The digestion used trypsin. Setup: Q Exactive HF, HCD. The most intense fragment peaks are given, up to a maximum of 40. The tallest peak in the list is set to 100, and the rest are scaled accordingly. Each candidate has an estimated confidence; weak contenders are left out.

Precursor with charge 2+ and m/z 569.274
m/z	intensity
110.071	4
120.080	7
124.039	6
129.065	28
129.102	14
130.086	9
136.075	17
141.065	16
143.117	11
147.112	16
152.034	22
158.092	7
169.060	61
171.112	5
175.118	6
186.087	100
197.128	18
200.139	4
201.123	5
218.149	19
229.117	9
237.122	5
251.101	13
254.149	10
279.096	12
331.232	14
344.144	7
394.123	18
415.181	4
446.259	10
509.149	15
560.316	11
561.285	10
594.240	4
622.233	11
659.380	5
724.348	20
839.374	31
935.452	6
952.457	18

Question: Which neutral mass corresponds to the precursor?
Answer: 1136.533 Da, calculated as (m/z − 1.00728) × 2.

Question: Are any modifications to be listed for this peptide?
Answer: No, none to report.

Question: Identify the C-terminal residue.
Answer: Lysine (K).

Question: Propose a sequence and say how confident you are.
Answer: {"GQIDYDDLAK": "99%"}

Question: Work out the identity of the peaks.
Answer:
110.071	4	?
120.080	7	?
124.039	6	?
129.065	28	?
129.102	14	y1-H2O
130.086	9	y1-NH3
136.075	17	immonium Y
141.065	16	?
143.117	11	?
147.112	16	y1
152.034	22	?
158.092	7	a2
169.060	61	b2-NH3
171.112	5	?
175.118	6	?
186.087	100	b2
197.128	18	?
200.139	4	y2-H2O
201.123	5	y2-NH3
218.149	19	y2
229.117	9	int. ID
237.122	5	?
251.101	13	int. DY-CO
254.149	10	?
279.096	12	int. DY
331.232	14	y3
344.144	7	int. DDL
394.123	18	int. DYD
415.181	4	int. DDLA
446.259	10	y4
509.149	15	int. DYDD
560.316	11	?
561.285	10	y5
594.240	4	?
622.233	11	?
659.380	5	?
724.348	20	y6
839.374	31	y7
935.452	6	?
952.457	18	y8